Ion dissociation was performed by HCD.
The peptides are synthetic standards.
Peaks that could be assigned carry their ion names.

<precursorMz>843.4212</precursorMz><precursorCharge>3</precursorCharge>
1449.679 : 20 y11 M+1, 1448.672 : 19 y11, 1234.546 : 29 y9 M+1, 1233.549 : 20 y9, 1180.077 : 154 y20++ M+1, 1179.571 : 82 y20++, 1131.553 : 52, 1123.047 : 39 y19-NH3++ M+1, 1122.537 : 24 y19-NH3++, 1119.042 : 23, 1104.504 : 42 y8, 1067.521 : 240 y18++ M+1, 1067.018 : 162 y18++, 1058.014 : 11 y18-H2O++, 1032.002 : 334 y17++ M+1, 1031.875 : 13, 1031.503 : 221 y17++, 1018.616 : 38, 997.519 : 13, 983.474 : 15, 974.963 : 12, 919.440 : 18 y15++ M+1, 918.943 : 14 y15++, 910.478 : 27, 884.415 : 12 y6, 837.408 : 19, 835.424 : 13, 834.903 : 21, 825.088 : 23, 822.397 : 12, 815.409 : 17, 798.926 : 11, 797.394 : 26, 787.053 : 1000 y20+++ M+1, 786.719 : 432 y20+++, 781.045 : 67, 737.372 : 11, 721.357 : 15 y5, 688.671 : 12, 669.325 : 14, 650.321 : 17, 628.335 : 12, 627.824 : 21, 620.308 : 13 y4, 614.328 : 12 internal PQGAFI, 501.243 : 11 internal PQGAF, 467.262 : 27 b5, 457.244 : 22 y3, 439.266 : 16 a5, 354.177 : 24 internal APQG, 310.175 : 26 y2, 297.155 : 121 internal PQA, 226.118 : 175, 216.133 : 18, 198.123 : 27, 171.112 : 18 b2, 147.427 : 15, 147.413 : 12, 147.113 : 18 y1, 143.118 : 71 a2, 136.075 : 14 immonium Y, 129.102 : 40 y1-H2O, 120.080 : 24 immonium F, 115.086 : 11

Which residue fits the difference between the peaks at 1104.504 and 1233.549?
A residue mass of 129.043, that of glutamate (E), matches the observed gap of 129.045.

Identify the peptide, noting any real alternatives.
GIPQAPQGAFISKEGYYTYFYK 0.99